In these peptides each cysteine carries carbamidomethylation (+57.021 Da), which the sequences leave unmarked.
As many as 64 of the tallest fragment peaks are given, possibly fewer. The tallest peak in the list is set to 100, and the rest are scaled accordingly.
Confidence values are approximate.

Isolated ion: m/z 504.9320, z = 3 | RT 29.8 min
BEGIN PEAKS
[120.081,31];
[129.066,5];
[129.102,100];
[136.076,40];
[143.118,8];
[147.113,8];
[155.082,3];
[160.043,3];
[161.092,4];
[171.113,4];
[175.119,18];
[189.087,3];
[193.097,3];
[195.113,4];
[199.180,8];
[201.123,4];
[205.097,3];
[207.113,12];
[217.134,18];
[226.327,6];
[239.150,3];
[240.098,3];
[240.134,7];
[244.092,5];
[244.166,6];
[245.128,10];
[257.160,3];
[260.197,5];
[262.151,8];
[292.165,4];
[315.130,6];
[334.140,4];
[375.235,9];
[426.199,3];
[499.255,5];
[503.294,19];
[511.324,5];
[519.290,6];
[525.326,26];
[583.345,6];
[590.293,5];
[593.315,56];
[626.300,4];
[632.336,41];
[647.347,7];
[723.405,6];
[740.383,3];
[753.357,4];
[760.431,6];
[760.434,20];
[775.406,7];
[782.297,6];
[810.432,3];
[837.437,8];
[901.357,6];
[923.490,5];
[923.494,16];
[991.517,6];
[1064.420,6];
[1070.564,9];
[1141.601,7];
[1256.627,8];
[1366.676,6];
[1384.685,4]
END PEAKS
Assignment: KQDAFYKEQLSR (99%)
Mods: none; Monoisotopic mass: 1511.7732 Da; Mass error: +0.6 ppm; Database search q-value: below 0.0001; Precursor neutral mass: 1511.774 Da
Matched peaks:
120.081: b2-H2O++
136.076: imm. Y
175.119: y1
239.150: b2-H2O
240.134: b2-NH3
245.128: y2-NH3
257.160: b2
262.151: y2
315.130: int(QDA)
334.140: int(DAF)
375.235: y3
426.199: b4-NH3
499.255: precursor-NH3+++
503.294: y4
590.293: b5
632.336: y5
753.357: b6
760.431: y6
923.494: y7
1070.564: y8
1141.601: y9
1256.627: y10
1366.676: y11-H2O
1384.685: y11

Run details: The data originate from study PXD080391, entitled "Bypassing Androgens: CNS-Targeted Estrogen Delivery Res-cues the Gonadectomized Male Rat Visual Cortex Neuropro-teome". The sample under study is from Rattus norvegicus. Sample details: strain: Brown Norway; material: visual cortex; treatment: orchiectomy. enzyme=trypsin. Instrument used: Orbitrap Exploris 480.